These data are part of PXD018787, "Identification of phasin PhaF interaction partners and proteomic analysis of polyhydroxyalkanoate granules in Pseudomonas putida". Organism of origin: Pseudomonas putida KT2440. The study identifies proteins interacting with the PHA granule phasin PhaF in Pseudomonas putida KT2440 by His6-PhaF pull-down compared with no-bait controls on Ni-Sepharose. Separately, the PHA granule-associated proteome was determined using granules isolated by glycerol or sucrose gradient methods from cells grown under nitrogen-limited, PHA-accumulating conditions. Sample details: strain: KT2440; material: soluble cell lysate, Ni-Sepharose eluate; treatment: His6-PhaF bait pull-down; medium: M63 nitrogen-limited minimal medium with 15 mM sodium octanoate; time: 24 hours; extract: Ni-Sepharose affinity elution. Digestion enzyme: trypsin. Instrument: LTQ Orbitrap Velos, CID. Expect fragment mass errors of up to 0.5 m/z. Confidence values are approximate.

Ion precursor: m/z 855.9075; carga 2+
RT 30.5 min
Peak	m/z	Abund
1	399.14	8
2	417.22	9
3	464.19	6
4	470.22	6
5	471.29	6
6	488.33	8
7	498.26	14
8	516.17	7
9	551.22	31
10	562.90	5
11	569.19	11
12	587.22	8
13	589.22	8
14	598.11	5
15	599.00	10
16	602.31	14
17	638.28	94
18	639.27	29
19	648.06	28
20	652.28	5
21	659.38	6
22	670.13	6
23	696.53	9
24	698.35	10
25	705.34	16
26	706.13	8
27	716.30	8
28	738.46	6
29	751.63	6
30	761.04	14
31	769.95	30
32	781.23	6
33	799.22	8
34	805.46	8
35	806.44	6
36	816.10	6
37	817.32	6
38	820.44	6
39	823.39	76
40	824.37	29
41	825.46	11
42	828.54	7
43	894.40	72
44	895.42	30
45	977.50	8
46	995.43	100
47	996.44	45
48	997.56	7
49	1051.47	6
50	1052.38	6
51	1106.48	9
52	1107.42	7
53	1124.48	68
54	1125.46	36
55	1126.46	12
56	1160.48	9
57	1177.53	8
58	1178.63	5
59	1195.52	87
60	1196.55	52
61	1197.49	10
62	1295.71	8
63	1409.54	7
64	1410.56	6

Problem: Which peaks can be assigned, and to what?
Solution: y_4 464.19, y_5 +S 551.22, y_6 +S 638.28, y_7 +K(+57.02) 823.39, y_8 +A 894.40, y_9 +T 995.43, y_10 +E 1124.48, y_10^2 562.90, y_11 +A 1195.52, y_12^2 +V 648.06, y_13 +D 1409.54, y_13^2 705.34, y_14^2 +E 769.95, b_4 417.22, b_5 +V 516.17, b_6 +A 587.22, b_7 +E 716.30, b_8 +T 817.32, b_11 +AK(+57.02)S 1160.48, y_9-18 977.50, y_10-18 1106.48, y_11-18 1177.53, y_11-18^2 589.22, y_13-18^2 696.53, y_14-18^2 761.04, b_4-18 399.14, b_6-18 569.19, b_7-18 698.35, b_8-18 799.22, b_5-18 or y_9^2 498.26, y_6 isotope 639.27, y_7 isotope 824.37, y_8 isotope 895.42, y_9 isotope 996.44, y_10 isotope 1125.46, y_11-18 isotope 1178.63, y_11 isotope 1196.55, y_13 isotope 1410.56

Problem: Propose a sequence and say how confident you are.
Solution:
1. TAEDVAETAK(+57.02)SSTTSR 90%

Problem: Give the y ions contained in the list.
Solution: y4, y5, y6, y7, y8, y9, y10, y11, y12, y13 and y14.

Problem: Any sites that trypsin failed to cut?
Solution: None were missed.

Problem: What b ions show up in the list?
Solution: b4, b5, b6, b7, b8 and b11.